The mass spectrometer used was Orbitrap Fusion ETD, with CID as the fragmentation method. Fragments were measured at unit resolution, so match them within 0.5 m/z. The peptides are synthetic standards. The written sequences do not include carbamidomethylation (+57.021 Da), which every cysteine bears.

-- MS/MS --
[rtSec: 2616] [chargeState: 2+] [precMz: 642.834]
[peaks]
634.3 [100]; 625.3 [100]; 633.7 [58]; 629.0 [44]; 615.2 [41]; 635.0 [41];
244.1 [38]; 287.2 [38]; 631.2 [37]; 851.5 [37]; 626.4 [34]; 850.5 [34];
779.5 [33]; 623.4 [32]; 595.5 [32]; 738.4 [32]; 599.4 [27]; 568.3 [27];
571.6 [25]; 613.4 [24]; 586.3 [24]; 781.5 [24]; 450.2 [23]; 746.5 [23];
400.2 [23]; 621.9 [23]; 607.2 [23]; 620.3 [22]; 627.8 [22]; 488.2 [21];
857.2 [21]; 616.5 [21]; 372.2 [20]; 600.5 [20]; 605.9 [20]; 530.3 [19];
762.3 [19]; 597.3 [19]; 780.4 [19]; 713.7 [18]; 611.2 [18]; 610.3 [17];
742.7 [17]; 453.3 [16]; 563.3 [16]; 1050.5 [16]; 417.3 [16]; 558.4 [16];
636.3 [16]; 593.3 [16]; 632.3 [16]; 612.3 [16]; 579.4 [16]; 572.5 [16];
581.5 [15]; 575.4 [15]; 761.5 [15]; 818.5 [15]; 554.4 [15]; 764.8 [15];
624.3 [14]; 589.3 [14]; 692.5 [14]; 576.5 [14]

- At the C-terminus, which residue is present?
  Arginine (R)

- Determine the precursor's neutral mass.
  By the relation M = (m/z − 1.00728) × 2, M is 1283.653 Da.

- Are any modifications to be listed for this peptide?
  The answer is no.

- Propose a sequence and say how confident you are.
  {"YASLASELFQR": "very strong, 99%"}

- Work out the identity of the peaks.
  633.7 (parent-H2O^2+), 850.5 (y7), 779.5 (y6), 450.2 (y3), 488.2 (b5-H2O), 780.4 (y6 isotope), 563.3 (y4), 1050.5 (y9), 417.3 (b4-H2O), 593.3 (b6), 575.4 (b6-H2O), 692.5 (y5)

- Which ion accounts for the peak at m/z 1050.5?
  m/z 1050.5 is labelled y9, which refers to the last 9 residues (SLASELFQR), charge 1+.

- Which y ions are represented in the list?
  y3, y4, y5, y6, y7 and y9.